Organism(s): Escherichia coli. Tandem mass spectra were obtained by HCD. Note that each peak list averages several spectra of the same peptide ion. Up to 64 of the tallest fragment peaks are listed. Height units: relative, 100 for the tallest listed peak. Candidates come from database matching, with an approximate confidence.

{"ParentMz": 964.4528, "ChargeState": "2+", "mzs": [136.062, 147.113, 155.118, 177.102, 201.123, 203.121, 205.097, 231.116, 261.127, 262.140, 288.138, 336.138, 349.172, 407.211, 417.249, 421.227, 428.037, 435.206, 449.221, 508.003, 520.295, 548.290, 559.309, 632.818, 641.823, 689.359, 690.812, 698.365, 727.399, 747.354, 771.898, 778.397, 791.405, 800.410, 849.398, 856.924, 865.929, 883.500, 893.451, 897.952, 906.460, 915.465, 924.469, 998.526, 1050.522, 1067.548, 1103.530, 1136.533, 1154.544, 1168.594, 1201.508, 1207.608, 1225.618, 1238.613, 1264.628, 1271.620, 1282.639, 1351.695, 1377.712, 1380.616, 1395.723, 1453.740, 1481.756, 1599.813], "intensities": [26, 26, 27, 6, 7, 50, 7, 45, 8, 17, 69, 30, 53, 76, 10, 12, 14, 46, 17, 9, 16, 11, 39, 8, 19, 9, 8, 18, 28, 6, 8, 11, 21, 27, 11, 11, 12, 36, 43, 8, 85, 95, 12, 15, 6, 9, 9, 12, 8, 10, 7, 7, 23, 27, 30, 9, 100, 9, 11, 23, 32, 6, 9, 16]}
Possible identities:
  VMGFIGGTS[Phospho]DRPAPISDK: strong
  VMGFIGGT[Phospho]SDRPAPISDK: very weak
Positional isomers that this scan does not fully resolve.
Mods: phosphorylation on S9
Molecular formula: C80H131N22O29PS
Theoretical neutral mass: 1926.8911 Da
Matched intensity: 71%
Protein match: Transcription termination/antitermination protein NusG (nusG, P0AFG0)
Taxon: Escherichia coli
Residues whose order the peaks leave open: V1-M2, G6-S9, P12-A13, P14-I15
Ion assignments for the first candidate: 147.113 y1+; 177.102 GF-CO internal; 201.123 IS internal; 203.121 a2+; 205.097 GF internal; 231.116 b2+; 262.140 y2+; 288.138 b3+; 336.138 MGF internal; 349.172 y3+; 407.211 a4+; 435.206 b4+; 449.221 MGFI internal; 520.295 a5+; 548.290 b5+; 559.309 y5+; 641.823 y13-H3PO4++; 690.812 y13++; 698.365 y14-H3PO4++; 727.399 y7+; 747.354 y14++; 771.898 y15-H3PO4++; 800.410 y16-H3PO4++; 849.398 y16++; 865.929 y17-H3PO4++; 883.500 y8+; 915.465 precursor-H3PO4++; 998.526 y9+; 1067.548 y10-H3PO4+; 1103.530 b11-H3PO4+; 1168.594 y11-H3PO4+; 1201.508 b11+; 1225.618 y12-H3PO4+; 1271.620 b13-H3PO4+; 1282.639 y13-H3PO4+; 1380.616 y13+; 1395.723 y14-H3PO4+; 1481.756 b15-H3PO4+; 1599.813 y16-H3PO4+